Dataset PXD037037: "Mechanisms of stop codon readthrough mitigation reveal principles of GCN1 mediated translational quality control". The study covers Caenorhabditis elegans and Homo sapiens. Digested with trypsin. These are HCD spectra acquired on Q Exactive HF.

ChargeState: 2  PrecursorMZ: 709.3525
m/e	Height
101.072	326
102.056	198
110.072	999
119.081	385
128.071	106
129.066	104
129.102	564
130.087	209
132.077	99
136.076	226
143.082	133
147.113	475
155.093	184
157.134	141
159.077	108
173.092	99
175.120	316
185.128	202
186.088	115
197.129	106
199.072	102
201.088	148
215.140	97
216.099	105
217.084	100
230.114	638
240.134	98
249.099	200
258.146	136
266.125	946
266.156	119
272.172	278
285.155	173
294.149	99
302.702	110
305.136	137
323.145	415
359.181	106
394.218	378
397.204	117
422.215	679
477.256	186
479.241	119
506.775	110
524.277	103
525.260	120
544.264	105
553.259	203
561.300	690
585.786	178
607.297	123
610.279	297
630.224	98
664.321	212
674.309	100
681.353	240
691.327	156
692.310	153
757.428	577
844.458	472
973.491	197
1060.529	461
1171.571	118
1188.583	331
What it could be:
* TQQSESPVPTSTR: high
Chemical formula: C57H96N18O24
Theoretical neutral mass: 1416.6845 Da
Error: +4.2 ppm
Backbone bonds with an ion: 7 of 12
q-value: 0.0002
Species: Caenorhabditis elegans
Observed mass: 1416.690 Da
Assigned peaks: 175.120 = y1 | 561.300 = y5 | 757.428 = y7 | 844.458 = y8 | 973.491 = y9 | 1060.529 = y10 | 1188.583 = y11 | 230.114 = b2 | 544.264 = y5-17 | 1171.571 = y11-17 | 585.786 = y11-18^2+ | 101.072 = imm(Q) | 102.056 = imm(E)